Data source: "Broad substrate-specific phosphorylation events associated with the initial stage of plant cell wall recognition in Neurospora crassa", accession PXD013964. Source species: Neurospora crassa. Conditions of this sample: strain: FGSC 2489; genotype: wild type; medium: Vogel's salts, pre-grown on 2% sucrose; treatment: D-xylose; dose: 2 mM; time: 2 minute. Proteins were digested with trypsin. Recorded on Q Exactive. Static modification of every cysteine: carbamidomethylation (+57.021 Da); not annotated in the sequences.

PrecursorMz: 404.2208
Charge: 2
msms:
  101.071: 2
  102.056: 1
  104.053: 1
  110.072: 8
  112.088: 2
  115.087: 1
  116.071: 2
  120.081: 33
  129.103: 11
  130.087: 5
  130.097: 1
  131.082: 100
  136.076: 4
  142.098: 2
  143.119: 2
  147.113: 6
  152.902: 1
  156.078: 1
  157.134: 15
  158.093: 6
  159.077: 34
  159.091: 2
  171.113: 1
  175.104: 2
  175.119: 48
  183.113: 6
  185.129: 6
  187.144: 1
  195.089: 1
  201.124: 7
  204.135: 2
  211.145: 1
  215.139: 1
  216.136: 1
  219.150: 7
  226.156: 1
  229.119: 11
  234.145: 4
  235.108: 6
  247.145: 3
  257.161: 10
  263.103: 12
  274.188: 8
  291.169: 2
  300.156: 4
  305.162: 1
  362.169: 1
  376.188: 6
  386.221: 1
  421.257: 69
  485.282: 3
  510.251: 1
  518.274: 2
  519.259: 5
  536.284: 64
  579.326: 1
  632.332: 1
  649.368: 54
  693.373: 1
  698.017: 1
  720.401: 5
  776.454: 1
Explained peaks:
175.119 y1+ +R
274.188 y2+ +V
421.257 y3+ +F
536.284 y4+ +D
649.368 y5+ +L
720.401 y6+ +A
159.077 b2+ +SA
158.093 y1-NH3+
257.161 y2-NH3+
518.274 y4-H2O+
519.259 y4-NH3+
131.082 a2+
157.134 int. AL-CO
185.129 int. AL
201.124 int. LD-CO
219.150 int. FV-CO
229.119 int. LD
235.108 int. DF-CO
247.145 int. FV
263.103 int. DF
300.156 int. ALD
362.169 int. DFV
376.188 int. LDF
112.088 Imm-R-NH3
120.081 Imm-F
First choice: SALDFVR
Estimated confidence: 0.99
Precursor error: -2.0 ppm
Cleavages seen: 6 of 6
Protein: ATP-binding cassette sub-family F member 2 (NCU08920, Q1K670)
Protein's organism: Neurospora crassa
Neutral mass: 806.427 Da
Residues the ladder does not order: none